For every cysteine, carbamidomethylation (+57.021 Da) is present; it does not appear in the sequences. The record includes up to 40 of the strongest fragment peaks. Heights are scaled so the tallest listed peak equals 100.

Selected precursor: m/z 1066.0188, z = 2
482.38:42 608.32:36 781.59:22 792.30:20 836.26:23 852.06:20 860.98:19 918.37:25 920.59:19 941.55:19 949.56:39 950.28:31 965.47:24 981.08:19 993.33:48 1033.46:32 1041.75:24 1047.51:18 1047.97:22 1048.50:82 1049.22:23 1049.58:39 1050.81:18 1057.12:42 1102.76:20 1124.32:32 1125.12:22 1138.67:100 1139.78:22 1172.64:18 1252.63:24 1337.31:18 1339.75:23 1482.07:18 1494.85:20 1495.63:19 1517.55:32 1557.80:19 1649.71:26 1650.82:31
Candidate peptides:
1) CPCGVAFSNPPYSVIPPLR | good, 90%
Modified residues: only the fixed ones
Elemental formula: C96H147N25O26S2
Mass error: -7.5 ppm
Explained intensity: 41%
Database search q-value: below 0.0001
Source protein: Calcineurin-like phosphoesterase domain-containing protein (AB1Y20_015068, A0AB34JXC5)
Protein positions: 107-125
Measured neutral mass: 2130.023 Da
Annotation:
482.38  y4
781.59  y7
792.30  b7
965.47  a9
993.33  b9
1041.75  y9
1057.12  prec-H2O^2+
1138.67  y10
1139.78  y10 iso1
1252.63  y11
1339.75  y12
1557.80  y14
1649.71  b15
1650.82  b15 iso1

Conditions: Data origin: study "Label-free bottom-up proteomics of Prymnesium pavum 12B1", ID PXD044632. The analysed material came from Prymnesium parvum. Recorded for this sample: strain: 12B1; material: lyophilized cell pellet; extract: tryptic peptides (urea/SDS lysate). The protein sample was treated with trypsin for digestion. Spectra were recorded on Orbitrap Fusion using CID fragmentation. Fragment m/z values are accurate only to about 0.5.